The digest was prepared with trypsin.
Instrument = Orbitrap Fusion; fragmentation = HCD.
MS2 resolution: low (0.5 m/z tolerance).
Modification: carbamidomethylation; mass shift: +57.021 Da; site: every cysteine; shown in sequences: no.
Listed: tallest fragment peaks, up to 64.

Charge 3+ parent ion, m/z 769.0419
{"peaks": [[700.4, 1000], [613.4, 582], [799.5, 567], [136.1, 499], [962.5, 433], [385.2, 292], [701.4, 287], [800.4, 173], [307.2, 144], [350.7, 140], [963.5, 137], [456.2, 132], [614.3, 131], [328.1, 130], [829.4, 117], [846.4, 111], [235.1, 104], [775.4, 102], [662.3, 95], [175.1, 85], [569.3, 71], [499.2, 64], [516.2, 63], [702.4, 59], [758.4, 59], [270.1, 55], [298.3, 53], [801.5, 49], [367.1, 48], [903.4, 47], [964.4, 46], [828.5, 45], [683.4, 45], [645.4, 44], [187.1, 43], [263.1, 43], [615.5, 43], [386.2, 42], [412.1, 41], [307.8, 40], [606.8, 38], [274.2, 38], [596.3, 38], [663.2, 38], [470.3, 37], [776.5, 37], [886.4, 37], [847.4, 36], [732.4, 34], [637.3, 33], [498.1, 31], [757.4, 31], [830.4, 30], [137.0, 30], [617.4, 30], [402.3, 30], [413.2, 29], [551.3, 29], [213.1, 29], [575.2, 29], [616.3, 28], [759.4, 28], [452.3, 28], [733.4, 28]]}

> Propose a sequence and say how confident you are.
SPEANYLAGPDDIYVSPNQVR (very strong)

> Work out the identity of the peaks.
{"175.1": "y1+ +R", "274.2": "y2+ +V", "402.3": "y3+ +Q", "516.2": "y4+ +N", "613.4": "y5+ +P", "307.2": "y5++", "700.4": "y6+ +S", "350.7": "y6++", "799.5": "y7+ +V", "962.5": "y8+ +Y", "385.2": "b4+", "662.3": "b6+ +NY", "775.4": "b7+ +L", "846.4": "b8+ +A", "903.4": "b9+ +G", "683.4": "y6-NH3+", "758.4": "b7-NH3+", "829.4": "b8-NH3+", "136.1": "imm(Y)", "386.2": "b4+ isotope", "614.3": "y5+ isotope", "663.2": "b6+ isotope", "701.4": "y6+ isotope", "759.4": "b7-NH3+ isotope", "776.5": "b7+ isotope", "800.4": "y7+ isotope", "830.4": "b8-NH3+ isotope", "847.4": "b8+ isotope", "963.5": "y8+ isotope"}

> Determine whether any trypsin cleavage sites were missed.
No site was missed.